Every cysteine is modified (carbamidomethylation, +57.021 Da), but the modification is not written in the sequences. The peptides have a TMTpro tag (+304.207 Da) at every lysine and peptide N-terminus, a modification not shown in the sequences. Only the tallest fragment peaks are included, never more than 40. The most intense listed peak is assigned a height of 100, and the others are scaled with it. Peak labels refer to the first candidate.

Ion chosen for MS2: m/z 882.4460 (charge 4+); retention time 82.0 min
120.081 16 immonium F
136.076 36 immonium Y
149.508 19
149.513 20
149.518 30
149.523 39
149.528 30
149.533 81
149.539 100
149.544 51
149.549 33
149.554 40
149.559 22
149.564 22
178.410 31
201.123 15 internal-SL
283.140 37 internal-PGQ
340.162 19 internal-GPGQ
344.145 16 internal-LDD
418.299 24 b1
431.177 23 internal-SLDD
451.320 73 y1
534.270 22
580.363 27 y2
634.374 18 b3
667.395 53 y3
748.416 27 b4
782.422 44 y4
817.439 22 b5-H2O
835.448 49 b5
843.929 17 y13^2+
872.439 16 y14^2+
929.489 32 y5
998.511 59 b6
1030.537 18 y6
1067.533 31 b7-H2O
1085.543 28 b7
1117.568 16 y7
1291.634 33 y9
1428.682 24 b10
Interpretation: ISENSYSLDDLEIGPGQLSSSTFDSEK (very high)
Formula: C140[13C]14H242N32[15N]4O57
Precursor mass error: +1.5 ppm
Matched intensity: 59%
Bond coverage: 17 of 26
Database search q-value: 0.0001
Protein match: LIM domain and actin-binding protein 1 (LIMA1, Q9UHB6)
Location: 224-250
Organism: Homo sapiens
Neutral mass: 3525.755 Da
Residues the ladder does not order: S2-E3, L8-D10, L11-I13, P15-L18

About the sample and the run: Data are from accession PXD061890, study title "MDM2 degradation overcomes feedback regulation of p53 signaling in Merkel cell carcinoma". Taxon: Homo sapiens. The proteins underwent trypsin digestion. For these measurements the instrument was Orbitrap Fusion Lumos and fragmentation was done by HCD.